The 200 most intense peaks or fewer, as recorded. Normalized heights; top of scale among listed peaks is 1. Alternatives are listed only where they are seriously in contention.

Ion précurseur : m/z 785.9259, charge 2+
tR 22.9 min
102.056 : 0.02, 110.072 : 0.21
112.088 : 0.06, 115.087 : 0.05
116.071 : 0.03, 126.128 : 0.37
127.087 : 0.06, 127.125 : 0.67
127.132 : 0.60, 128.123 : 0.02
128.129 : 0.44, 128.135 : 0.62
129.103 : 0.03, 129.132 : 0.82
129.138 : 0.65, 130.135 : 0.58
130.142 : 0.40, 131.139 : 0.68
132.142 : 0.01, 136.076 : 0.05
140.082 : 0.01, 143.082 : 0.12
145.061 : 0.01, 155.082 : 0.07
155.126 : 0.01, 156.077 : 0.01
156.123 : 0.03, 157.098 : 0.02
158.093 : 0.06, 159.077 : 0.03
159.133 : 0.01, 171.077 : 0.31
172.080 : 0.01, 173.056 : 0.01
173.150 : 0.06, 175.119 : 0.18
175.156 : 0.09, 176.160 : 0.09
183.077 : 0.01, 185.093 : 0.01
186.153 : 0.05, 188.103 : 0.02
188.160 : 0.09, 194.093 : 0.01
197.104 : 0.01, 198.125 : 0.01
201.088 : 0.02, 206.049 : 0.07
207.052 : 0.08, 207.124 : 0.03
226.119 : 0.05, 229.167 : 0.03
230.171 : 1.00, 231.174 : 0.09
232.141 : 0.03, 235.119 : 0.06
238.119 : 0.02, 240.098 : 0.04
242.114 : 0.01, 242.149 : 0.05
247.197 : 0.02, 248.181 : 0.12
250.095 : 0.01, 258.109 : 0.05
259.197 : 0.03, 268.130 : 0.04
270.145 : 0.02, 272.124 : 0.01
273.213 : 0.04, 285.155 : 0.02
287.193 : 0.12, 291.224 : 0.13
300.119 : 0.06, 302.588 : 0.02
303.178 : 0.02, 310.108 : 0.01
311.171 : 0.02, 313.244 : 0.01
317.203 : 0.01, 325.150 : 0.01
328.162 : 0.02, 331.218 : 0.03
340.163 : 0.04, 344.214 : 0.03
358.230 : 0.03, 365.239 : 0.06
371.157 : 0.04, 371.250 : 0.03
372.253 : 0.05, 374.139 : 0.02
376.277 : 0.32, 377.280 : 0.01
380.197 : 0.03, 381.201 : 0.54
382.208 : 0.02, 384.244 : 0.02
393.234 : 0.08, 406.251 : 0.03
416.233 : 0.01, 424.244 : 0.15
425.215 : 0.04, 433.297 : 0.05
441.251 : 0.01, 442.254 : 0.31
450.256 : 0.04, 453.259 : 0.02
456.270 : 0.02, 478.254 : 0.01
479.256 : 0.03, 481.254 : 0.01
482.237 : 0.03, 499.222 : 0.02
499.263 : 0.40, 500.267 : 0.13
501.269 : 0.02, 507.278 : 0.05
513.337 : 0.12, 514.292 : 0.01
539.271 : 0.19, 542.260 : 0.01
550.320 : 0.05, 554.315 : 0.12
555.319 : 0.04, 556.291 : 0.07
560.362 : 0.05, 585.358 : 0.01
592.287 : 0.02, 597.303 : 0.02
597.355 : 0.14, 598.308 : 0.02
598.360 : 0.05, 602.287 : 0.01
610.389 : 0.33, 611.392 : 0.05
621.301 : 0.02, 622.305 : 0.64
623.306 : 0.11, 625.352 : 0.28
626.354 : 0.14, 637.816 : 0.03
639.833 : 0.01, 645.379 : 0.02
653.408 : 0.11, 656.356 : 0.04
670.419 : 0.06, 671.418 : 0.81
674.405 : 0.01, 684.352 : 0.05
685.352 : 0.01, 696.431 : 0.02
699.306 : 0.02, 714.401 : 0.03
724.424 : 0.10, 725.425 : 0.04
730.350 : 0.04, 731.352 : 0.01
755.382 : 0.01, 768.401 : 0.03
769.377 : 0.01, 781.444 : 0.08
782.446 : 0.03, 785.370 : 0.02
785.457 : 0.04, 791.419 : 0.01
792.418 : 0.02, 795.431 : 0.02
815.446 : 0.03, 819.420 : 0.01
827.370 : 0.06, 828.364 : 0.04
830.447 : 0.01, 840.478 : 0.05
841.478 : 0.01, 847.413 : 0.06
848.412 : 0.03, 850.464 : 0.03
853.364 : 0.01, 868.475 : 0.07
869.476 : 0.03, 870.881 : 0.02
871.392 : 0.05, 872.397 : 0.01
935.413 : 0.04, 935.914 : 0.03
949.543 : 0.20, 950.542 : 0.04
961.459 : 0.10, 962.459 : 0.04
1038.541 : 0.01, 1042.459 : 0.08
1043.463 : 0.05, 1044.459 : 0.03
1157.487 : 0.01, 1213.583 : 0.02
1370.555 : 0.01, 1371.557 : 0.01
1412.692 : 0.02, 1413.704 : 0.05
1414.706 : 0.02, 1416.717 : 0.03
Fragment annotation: 230.171 intact tag, 129.132 tag reporter, 131.139 tag reporter, 127.125 tag reporter, 129.138 tag reporter, 622.305 b4, 128.135 tag reporter, 127.132 tag reporter, 130.135 tag reporter, 128.129 tag reporter, 130.142 tag reporter, 126.128 tag reporter, 610.389 y3, 376.277 y1, 110.072 Imm-H, 949.543 y6, 513.337 y2, 623.306 b4 13C, 961.459 b7, 231.174 intact tag 13C, 393.234 b1, 365.239 a1, 847.413 b6, 611.392 y3 13C, 136.076 Imm-Y, 507.278 b3, 340.163 PQN internal, 450.256 b2, 950.542 y6 13C, 962.459 b7 13C, 848.412 b6 13C, 128.123 tag reporter, 819.420 a6, 132.142 tag reporter 13C, 377.280 y1 13C
Sequence: (tmt)-YGGDPQNPHK(tmt) - confident
Formula: C64[13C]8H109N17[15N]2O20
Calculated mass: 1569.8305 Da
Precursor mass error: +4.3 ppm
Cleavages seen: 8 of 9
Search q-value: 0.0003
From protein: Large ribosomal subunit protein uL30m (Mrpl30, Q9D7N6)
Residues: 56-65
Organism: Mus musculus
Neutral mass: 1569.837 Da
Order not fixed by the main ion series: P5-Q6

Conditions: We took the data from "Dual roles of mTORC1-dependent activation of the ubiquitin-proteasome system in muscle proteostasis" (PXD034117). Sample source (organism): Mus musculus. Peptides were produced with trypsin as the protease. Acquired on Q Exactive HF.